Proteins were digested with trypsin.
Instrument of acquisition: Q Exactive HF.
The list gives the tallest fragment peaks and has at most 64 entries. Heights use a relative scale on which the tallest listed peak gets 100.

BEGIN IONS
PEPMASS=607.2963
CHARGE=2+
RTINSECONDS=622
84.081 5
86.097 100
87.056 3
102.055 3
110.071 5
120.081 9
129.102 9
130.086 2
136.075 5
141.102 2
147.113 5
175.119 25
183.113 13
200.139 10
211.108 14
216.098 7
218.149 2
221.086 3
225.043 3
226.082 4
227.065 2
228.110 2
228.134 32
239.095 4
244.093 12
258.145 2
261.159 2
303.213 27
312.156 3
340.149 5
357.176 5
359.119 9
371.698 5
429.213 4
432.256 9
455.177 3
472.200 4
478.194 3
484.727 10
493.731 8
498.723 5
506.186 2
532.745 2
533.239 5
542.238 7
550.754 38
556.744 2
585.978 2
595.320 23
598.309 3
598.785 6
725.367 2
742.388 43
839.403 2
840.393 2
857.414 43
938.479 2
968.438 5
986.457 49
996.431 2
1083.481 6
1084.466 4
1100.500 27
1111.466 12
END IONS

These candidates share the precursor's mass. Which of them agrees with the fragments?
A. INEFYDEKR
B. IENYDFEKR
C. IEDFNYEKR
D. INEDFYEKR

Candidate D: INEDFYEKR. How many b and y ions match? 11 for A, 8 for B, 6 for C and 15 for D.

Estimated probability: 0.99
Marked peaks: {"175.119": "y1", "303.213": "y2", "432.256": "y3", "595.320": "y4", "742.388": "y5", "371.698": "y5++", "857.414": "y6", "429.213": "y6++", "986.457": "y7", "493.731": "y7++", "1100.500": "y8", "550.754": "y8++", "228.134": "b2", "357.176": "b3", "472.200": "b4", "725.367": "y5-NH3", "839.403": "y6-H2O", "840.393": "y6-NH3", "968.438": "y7-H2O", "484.727": "y7-H2O++", "1083.481": "y8-NH3", "542.238": "y8-NH3++", "211.108": "b2-NH3", "340.149": "b3-NH3", "455.177": "b4-NH3", "200.139": "a2", "598.785": "parent-NH3++", "216.098": "internal NE-CO", "226.082": "internal NE-H2O", "244.093": "internal NE", "258.145": "internal EK", "359.119": "internal NED", "506.186": "internal NEDF", "84.081": "K-NH3 immonium", "86.097": "L/I immonium", "87.056": "N immonium", "102.055": "E immonium", "120.081": "F immonium", "136.075": "Y immonium"}